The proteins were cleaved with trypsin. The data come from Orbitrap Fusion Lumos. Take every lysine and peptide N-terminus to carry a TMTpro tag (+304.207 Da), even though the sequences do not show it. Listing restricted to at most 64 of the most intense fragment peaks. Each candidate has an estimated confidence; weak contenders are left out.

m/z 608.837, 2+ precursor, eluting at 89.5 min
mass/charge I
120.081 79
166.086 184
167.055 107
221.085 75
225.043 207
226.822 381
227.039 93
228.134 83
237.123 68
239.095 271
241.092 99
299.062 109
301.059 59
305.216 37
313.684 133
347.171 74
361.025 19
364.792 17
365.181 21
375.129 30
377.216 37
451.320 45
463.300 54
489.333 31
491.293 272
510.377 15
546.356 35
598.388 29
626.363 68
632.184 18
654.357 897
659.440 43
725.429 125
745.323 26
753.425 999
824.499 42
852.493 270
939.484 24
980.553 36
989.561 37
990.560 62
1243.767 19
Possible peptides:
1) WYVVQAF | 0.99
PTMs: only the fixed ones
Elemental formula: C55[13C]7H86N10[15N]2O13
Cleavages seen: 6 of 6
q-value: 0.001
Measured neutral mass: 1215.659 Da
Specificity: one end was not made by the enzyme
Stretches of unproven order: none
Peaks accounted for: 753.43 is b(3)+ | 654.36 is b(2)+ | 491.29 is b(1)+ | 852.49 is b(4)+ | 166.09 is y(1)+ | 725.43 is a(3)+ | 228.13 is int(VQ) | 120.08 is F immonium | 347.17 is y(3)-H2O+ | 237.12 is y(2)+ | 626.36 is a(2)+ | 463.30 is a(1)+ | 824.50 is a(4)+ | 305.22 is intact tag | 980.55 is b(5)+ | 365.18 is y(3)+